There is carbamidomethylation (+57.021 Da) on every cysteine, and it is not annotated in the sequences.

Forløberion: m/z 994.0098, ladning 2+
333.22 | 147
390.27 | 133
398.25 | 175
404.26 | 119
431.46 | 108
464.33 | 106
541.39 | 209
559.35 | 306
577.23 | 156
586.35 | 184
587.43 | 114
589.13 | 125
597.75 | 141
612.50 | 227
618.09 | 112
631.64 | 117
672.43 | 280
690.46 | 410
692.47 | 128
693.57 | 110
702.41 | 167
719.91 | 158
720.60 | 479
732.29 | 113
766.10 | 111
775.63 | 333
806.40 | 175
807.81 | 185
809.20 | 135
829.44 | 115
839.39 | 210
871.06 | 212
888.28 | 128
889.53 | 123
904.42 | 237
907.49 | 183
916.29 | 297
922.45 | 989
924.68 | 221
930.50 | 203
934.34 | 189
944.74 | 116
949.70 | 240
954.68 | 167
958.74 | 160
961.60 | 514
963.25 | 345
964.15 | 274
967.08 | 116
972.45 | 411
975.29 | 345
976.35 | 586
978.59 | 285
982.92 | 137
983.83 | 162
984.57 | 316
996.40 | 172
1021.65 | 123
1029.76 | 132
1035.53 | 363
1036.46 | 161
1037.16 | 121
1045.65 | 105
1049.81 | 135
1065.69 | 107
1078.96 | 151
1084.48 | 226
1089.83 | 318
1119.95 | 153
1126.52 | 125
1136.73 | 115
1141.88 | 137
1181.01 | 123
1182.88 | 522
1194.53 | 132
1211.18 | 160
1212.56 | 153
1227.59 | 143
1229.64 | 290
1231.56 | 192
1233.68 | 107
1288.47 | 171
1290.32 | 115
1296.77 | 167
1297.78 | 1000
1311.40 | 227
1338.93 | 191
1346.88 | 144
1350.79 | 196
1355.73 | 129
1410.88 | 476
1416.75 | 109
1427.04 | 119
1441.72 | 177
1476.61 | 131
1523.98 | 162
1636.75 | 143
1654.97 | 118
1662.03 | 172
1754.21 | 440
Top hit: TGTGFLIDFLM[Oxidation]GGVSAAVSK
Estimated confidence: 0.99
Modified residues: oxidation on M11 | Calculated monoisotopic mass: 1986.0132 Da | Bond coverage: 10 of 19 | Protein match: ADP,ATP carrier protein 3, mitochondrial (AAC3, O49447) | Location: 75-94 | Neutral mass: 1986.005 Da
Identified fragments:
y3 +VSK	333.22
y4 +A	404.26
y9	775.63
y10 +M[Oxidation]	922.45
y11 +L	1035.53
y12 +F	1182.88
y13 +D	1297.78
y14 +I	1410.88
y15 +L	1523.98
b5	464.33
b6 +L	577.23
b7 +I	690.46
b10 +DFL	1065.69
b11 +M[Oxidation]	1212.56
b17	1654.97
b18 +V	1754.21
b6-H2O	559.35
b7-H2O	672.43
a9	924.68
precursor-H2O^2+	984.57
y11 isotope	1036.46

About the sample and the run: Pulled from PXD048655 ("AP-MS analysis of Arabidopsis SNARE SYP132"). organism=Arabidopsis thaliana. The sample: material: plasma membrane fraction, GFP-trap co-immunoprecipitate. The digest was prepared with trypsin. The spectra come from LTQ Orbitrap Elite, and fragmentation was by CID. Fragments were measured at unit resolution, so match them within 0.5 m/z.